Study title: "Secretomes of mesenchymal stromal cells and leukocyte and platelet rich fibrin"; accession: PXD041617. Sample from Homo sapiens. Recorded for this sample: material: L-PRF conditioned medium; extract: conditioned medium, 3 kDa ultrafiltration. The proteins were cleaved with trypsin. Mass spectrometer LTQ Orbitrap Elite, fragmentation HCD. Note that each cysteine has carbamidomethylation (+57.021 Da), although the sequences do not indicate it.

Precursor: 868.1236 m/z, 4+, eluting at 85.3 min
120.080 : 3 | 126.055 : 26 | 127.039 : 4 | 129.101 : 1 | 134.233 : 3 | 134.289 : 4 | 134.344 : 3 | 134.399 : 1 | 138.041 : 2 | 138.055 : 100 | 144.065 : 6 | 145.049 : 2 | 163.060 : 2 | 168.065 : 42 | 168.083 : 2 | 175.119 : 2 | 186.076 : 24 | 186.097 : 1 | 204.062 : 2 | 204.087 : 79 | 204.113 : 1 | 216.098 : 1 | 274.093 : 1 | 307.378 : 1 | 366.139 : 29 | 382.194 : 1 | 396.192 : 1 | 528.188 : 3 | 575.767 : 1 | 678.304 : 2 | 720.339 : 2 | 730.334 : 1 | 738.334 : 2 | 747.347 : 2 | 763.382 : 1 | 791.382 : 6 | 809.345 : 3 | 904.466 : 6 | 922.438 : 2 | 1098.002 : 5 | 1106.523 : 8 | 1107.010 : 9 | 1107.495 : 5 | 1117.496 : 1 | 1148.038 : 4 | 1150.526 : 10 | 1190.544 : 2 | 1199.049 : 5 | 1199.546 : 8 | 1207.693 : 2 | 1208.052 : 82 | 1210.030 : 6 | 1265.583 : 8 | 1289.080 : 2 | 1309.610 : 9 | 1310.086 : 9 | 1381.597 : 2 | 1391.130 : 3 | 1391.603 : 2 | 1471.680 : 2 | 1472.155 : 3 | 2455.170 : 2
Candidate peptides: {"YRGTAGNALMDGASQLMGEN[Glycan:HexNAc3Hex4]R": 0.90}
Modifications: an N-glycan of composition HexNAc3Hex4 on N20 | Share of listed intensity explained: 73% | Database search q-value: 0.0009 | Protein match: Fibrinogen beta chain (FGB, P02675) | Residues: 375-395 | Precursor neutral mass: 3468.465 Da
Peak identities:
138.055 → ox HexNAc fragment
1208.052 → Y1^2
204.087 → ox HexNAc
168.065 → ox HexNAc-2H2O
366.139 → ox HexHexNAc
186.076 → ox HexNAc-H2O
1150.526 → b11
1309.610 → Y2^2
1106.523 → Y0^2
791.382 → b8
144.065 → ox HexNAc fragment
904.466 → b9
528.188 → ox Hex2HexNAc
720.339 → b7
747.347 → b15^2
175.119 → y1
738.334 → b15-H2O^2
763.382 → a8
396.192 → b8^2
216.098 → int(SQ)
575.767 → b11^2